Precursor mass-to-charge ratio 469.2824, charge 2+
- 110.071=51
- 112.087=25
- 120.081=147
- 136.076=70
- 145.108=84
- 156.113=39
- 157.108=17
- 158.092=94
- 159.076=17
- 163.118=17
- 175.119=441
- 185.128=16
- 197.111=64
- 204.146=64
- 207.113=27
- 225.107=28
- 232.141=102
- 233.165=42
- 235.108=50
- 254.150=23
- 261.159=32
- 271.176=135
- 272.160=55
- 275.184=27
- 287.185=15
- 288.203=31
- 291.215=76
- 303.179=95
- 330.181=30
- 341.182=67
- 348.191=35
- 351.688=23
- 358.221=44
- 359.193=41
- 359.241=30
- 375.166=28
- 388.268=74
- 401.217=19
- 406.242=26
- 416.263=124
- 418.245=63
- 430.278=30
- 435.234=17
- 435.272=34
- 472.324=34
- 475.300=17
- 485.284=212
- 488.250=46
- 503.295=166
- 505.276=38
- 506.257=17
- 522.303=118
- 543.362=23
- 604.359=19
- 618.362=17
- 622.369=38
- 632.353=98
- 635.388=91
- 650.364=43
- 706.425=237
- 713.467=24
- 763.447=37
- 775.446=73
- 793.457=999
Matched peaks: 175.119: y1, 706.425: y6, 485.284: b4-H2O, 503.295: b4, 120.081: imm. F, 271.176: y2-NH3, 416.263: b3, 522.303: y4, 232.141: b1, 632.353: b5-H2O, 303.179: b2, 158.092: y1-NH3, 635.388: y5, 145.108: intact tag, 388.268: a3, 204.146: a1, 418.245: y3-NH3, 272.160: internal ALS, 235.108: internal SF, 650.364: b5, 233.165: internal FL-CO, 622.369: a5, 505.276: y4-NH3, 763.447: b6, 348.191: internal LSF, 435.272: y3, 261.159: internal FL, 288.203: y2, 330.181: internal LSF-H2O, 275.184: a2, 207.113: internal SF-CO, 112.087: imm. R-NH3, 254.150: internal ALS-H2O, 618.362: y5-NH3, 157.108: y1-H2O, 475.300: a4, 185.128: internal AL
Possible identities:
1. (+144.10)-SALSFLR | 99%
Calculated monoisotopic mass: 936.5515 Da
Precursor mass error: -1.3 ppm
Matched intensity: 61%
Backbone bonds with an ion: 6 of 6
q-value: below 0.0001
Protein: Chitotriosidase-1 (Chit1, Q9D7Q1)
Taxon: Mus musculus
Order taken from the database: none

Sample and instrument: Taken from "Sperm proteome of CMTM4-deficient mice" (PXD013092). The sample was taken from Mus musculus. Conditions of this sample: material: sperm; itraq mix: Cmtm4 knockout and wild type. Proteolytic enzyme: trypsin. Run on Q Exactive.